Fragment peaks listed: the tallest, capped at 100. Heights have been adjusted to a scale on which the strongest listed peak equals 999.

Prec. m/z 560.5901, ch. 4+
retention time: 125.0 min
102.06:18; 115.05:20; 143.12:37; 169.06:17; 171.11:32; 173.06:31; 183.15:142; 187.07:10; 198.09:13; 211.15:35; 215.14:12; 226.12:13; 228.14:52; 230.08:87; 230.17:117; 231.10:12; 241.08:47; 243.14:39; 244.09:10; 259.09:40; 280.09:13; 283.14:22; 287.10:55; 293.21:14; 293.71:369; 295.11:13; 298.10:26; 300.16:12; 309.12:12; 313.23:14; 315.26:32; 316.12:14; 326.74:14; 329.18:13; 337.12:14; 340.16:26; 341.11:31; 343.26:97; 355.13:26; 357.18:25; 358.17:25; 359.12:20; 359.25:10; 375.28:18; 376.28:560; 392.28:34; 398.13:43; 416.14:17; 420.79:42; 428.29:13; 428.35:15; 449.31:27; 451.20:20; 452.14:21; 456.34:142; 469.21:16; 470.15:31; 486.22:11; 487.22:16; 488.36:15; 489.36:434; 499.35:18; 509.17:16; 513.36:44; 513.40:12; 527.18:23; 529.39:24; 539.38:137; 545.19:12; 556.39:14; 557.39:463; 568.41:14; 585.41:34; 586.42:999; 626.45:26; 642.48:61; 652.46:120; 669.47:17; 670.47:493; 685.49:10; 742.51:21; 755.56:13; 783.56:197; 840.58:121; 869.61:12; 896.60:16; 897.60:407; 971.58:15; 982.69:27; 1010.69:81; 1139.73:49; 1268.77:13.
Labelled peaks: 376.28 (y1) | 489.36 (y2) | 586.42 (y3) | 293.71 (y3++) | 685.49 (y4) | 742.51 (y5) | 971.58 (y8) | 343.26 (b1) | 456.34 (b2) | 557.39 (b3) | 670.47 (b4) | 783.56 (b5) | 840.58 (b6) | 897.60 (b7) | 1010.69 (b8) | 1139.73 (b9) | 1268.77 (b10) | 359.25 (y1-NH3) | 568.41 (y3-H2O) | 539.38 (b3-H2O) | 652.46 (b4-H2O) | 315.26 (a1) | 428.35 (a2) | 529.39 (a3) | 642.48 (a4) | 755.56 (a5) | 869.61 (a7) | 982.69 (a8) | 115.05 (GG internal) | 143.12 (LG-CO internal) | 169.06 (EG-H2O internal) | 171.11 (LG internal) | 173.06 (GD internal) | 183.15 (PL-CO internal) | 187.07 (EG internal) | 211.15 (PL internal) | 215.14 (LT internal) | 228.14 (LGG internal) | 230.08 (GGD internal) | 231.10 (EE-CO internal) | 241.08 (EE-H2O internal) | 243.14 (LE internal) | 244.09 (EGG internal) | 259.09 (EE internal) | 287.10 (GGDG internal) | 298.10 (EEG-H2O internal) | 300.16 (GLE internal) | 316.12 (EEG internal) | 357.18 (GGLE internal) | 359.12 (EGGD internal) | 102.06 (imm. E) | 230.17 (cleaved tag)
Sequence: (tmt)-LLTILGGLEEGGDGVPLK(tmt) (99%)
Elemental formula: C96[13C]8H177N21[15N]2O30; Error: +3.2 ppm; Bond coverage: 15 of 17; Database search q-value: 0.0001; Observed mass: 2238.331 Da; Stretches of unproven order: G11-D13

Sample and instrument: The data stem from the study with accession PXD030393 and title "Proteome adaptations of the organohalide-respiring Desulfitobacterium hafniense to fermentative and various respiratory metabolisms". Derived from Desulfitobacterium hafniense DCB-2. The digest was prepared with trypsin. Precursors were fragmented using HCD; instrument: Orbitrap Fusion Lumos.